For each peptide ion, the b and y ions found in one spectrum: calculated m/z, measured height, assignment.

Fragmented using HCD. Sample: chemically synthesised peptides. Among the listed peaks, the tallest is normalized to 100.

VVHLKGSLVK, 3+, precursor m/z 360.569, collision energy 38
744.498 ... 13 "y7",
631.414 ... 17 "y6",
503.319 ... 22 "y5",
467.298 ... 5 "b9^2",
449.287 ... 4 "b4",
446.297 ... 6 "y4",
441.282 ... 12 "y8^2",
359.265 ... 7 "y3",
336.203 ... 33 "b3",
246.181 ... 40 "y2",
199.144 ... 7 "b2",
147.113 ... 100 "y1"

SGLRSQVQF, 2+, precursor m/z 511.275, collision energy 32
856.464 ... 40 "b8",
764.405 ... 3 "y6",
728.405 ... 95 "b7",
629.337 ... 100 "b6",
501.278 ... 6 "b5",
414.246 ... 9 "b4",
393.213 ... 1 "y3",
364.706 ... 9 "b7^2",
315.172 ... 13 "b6^2",
294.145 ... 8 "y2",
258.145 ... 2 "b3",
166.086 ... 67 "y1",
145.061 ... 6 "b2"

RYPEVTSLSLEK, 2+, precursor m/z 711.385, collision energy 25
1275.658 ... 100 "b11",
1265.662 ... 14 "y11",
1146.615 ... 78 "b10",
1102.599 ... 17 "y10",
1033.531 ... 51 "b9",
1005.546 ... 4 "y9",
946.499 ... 40 "b8",
876.504 ... 10 "y8",
833.415 ... 17 "b7",
777.435 ... 10 "y7",
746.383 ... 16 "b6",
676.388 ... 11 "y6",
645.336 ... 21 "b5",
638.333 ... 11 "b11^2",
546.267 ... 19 "b4",
517.269 ... 23 "b9^2",
476.271 ... 30 "y4",
473.753 ... 4 "b8^2",
389.239 ... 23 "y3",
320.172 ... 17 "b2",
276.155 ... 59 "y2",
147.113 ... 69 "y1"

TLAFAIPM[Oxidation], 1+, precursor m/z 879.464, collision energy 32
617.366 ... 3 "b6",
504.282 ... 23 "b5",
433.245 ... 10 "b4",
376.190 ... 7 "y3",
286.176 ... 13 "b3",
263.106 ... 100 "y2",
215.139 ... 6 "b2",
166.053 ... 8 "y1"

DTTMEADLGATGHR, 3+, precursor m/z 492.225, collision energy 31
1026.496 ... 27 "y10",
897.454 ... 29 "y9",
826.417 ... 32 "y8",
711.390 ... 30 "y7",
629.796 ... 14 "y12^2",
598.306 ... 100 "y6",
579.272 ... 24 "y11^2",
541.284 ... 32 "y5",
513.752 ... 30 "y10^2",
470.247 ... 51 "y4",
449.230 ... 15 "y9^2",
413.712 ... 3 "y8^2",
369.199 ... 21 "y3",
356.198 ... 17 "y7^2",
312.178 ... 3 "y2",
299.656 ... 13 "y6^2",
271.146 ... 4 "y5^2",
235.627 ... 12 "y4^2",
217.082 ... 22 "b2",
175.119 ... 28 "y1"

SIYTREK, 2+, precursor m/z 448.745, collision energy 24
750.378 ... 4 "b6",
696.367 ... 100 "y5",
621.336 ... 1 "b5",
533.304 ... 15 "y4",
432.257 ... 3 "y3",
405.229 ... 7 "y6^2",
364.187 ... 2 "b3",
348.687 ... 30 "y5^2",
201.123 ... 27 "b2",
147.113 ... 6 "y1"

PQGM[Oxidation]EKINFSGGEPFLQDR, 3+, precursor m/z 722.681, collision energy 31
1479.723 ... 4 "y13",
1391.626 ... 4 "b13",
1366.639 ... 12 "y12",
1262.583 ... 1 "b12",
1252.596 ... 12 "y11",
1105.527 ... 43 "y10",
1034.991 ... 4 "y18^2",
1018.495 ... 45 "y9",
970.962 ... 17 "y17^2",
961.474 ... 15 "y8",
942.451 ... 2 "y16^2",
938.949 ... 8 "b17^2",
914.440 ... 4 "b8",
904.452 ... 7 "y7",
874.919 ... 1 "b16^2",
868.934 ... 2 "y15^2",
804.412 ... 3 "y14^2",
800.397 ... 4 "b7",
775.410 ... 100 "y6",
744.843 ... 1 "b14^2",
696.317 ... 11 "b13^2",
687.313 ... 11 "b6",
678.357 ... 16 "y5",
631.795 ... 2 "b12^2",
574.774 ... 3 "b10^2",
559.218 ... 9 "b5",
531.289 ... 13 "y4",
457.724 ... 4 "b8^2",
430.175 ... 3 "b4",
418.204 ... 10 "y3",
400.702 ... 2 "b7^2",
388.208 ... 38 "y6^2",
290.146 ... 4 "y2",
283.140 ... 3 "b3",
226.119 ... 24 "b2",
175.119 ... 14 "y1"

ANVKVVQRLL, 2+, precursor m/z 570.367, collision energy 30
954.646 ... 10 "y8",
855.577 ... 50 "y7",
727.482 ... 100 "y6",
628.414 ... 62 "y5",
611.388 ... 8 "b6",
534.848 ... 19 "y9^2",
529.346 ... 21 "y4",
512.319 ... 30 "b5",
504.819 ... 16 "b9^2",
477.827 ... 32 "y8^2",
448.277 ... 17 "b8^2",
428.292 ... 39 "y7^2",
413.251 ... 7 "b4",
401.287 ... 9 "y3",
314.711 ... 7 "y5^2",
285.156 ... 27 "b3",
245.186 ... 3 "y2",
186.087 ... 70 "b2",
132.102 ... 1 "y1"

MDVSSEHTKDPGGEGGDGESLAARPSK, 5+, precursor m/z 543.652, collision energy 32
1244.623 ... 1 "y13",
1130.478 ... 1 "b10",
1015.553 ... 4 "y10",
964.969 ... 1 "y20^2",
958.532 ... 2 "y9",
943.379 ... 3 "b19^2",
914.445 ... 3 "y19^2",
878.858 ... 6 "b18^2",
850.398 ... 4 "y18^2",
829.489 ... 24 "y8",
792.884 ... 17 "y17^2",
790.370 ... 21 "y24^3",
761.360 ... 3 "y23^3",
744.358 ... 9 "y16^2",
742.457 ... 23 "y7",
732.349 ... 2 "y22^3",
715.847 ... 8 "y15^2",
689.335 ... 6 "y21^3",
687.336 ... 4 "y14^2",
671.291 ... 4 "b13^2",
643.648 ... 2 "y20^3",
629.373 ... 100 "y6",
622.815 ... 32 "y13^2",
594.304 ... 8 "y12^2",
567.268 ... 2 "y18^3",
565.794 ... 9 "y11^2",
558.336 ... 46 "y5",
528.925 ... 13 "y17^3",
508.280 ... 22 "y10^2",
487.299 ... 9 "y4",
479.769 ... 3 "y9^2",
415.248 ... 22 "y8^2",
377.532 ... 1 "y11^3",
371.732 ... 11 "y7^2",
346.143 ... 3 "b3",
331.198 ... 13 "y3",
315.190 ... 14 "y6^2",
279.672 ... 2 "y5^2",
247.075 ... 33 "b2",
234.145 ... 2 "y2",
147.113 ... 5 "y1"

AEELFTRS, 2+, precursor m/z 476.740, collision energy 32
881.436 ... 5 "y7",
847.431 ... 1 "b7",
752.394 ... 100 "y6",
623.351 ... 58 "y5",
510.267 ... 81 "y4",
443.214 ... 2 "b4",
363.199 ... 30 "y3",
330.130 ... 22 "b3",
262.151 ... 7 "y2",
255.637 ... 6 "y4^2",
201.087 ... 66 "b2"